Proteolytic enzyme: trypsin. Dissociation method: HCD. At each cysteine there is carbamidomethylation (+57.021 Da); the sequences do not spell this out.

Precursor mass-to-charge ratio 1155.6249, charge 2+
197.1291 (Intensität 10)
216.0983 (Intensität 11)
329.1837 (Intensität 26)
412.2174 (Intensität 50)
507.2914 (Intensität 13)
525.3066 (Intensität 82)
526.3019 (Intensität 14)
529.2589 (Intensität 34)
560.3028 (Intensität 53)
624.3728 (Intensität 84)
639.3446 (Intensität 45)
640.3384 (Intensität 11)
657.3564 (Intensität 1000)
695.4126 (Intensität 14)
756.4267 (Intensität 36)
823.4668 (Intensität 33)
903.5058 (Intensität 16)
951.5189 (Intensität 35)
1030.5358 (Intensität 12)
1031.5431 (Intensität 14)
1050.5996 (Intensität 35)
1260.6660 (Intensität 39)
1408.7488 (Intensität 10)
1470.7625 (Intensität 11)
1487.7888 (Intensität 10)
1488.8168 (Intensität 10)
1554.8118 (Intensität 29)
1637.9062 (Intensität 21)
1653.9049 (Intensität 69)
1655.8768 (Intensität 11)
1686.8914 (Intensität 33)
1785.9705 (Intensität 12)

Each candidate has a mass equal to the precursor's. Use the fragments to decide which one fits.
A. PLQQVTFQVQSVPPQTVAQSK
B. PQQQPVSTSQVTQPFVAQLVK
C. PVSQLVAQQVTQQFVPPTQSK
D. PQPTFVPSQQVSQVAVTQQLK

Answer: C (PVSQLVAQQVTQQFVPPTQSK).

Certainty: 0.99
Peak assignments: 657.36: y6 | 624.37: b6 | 525.31: b5 | 1653.90: b15 | 560.30: y5 | 412.22: b4 | 639.34: y6-H2O | 1260.67: y11 | 756.43: y7 | 951.52: b9 | 1050.60: b10 | 1686.89: y15 | 823.47: b8 | 1554.81: b14 | 329.18: internal SQL | 903.51: y8 | 1031.54: y9 | 695.41: b7 | 507.29: b5-H2O | 1785.97: y16 | 1470.76: y13-NH3 | 640.34: y6-NH3 | 216.10: internal SQ | 1487.79: y13 | 197.13: b2